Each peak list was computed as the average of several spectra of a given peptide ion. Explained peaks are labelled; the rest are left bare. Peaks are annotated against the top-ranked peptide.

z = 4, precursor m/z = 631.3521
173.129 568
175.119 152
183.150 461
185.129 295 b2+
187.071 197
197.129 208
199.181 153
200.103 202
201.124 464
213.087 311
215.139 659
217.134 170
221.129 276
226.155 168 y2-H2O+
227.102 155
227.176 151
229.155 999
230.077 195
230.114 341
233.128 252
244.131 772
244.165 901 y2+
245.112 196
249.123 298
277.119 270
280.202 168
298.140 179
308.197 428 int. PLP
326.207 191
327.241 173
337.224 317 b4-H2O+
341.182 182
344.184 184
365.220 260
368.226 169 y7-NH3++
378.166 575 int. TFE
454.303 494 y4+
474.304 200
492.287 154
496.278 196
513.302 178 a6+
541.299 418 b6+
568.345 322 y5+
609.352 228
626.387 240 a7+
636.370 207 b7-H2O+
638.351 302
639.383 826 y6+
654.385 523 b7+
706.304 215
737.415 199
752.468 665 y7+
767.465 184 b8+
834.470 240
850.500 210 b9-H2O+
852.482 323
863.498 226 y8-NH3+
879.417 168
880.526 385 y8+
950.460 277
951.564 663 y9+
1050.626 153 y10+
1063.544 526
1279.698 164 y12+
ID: LAGIGELITFEVNDVAQLANPLPK
ID confidence: near certain
Other contenders: none close
Chemical formula: C115H188N28O35
Calculated mass: 2521.3792 Da
Order not shown by the fragments: L1-A2, G3-E6, T9-V12, N13-D14, P21-L22, P23-K24

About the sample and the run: Species of origin: Escherichia coli. Fragmented using HCD.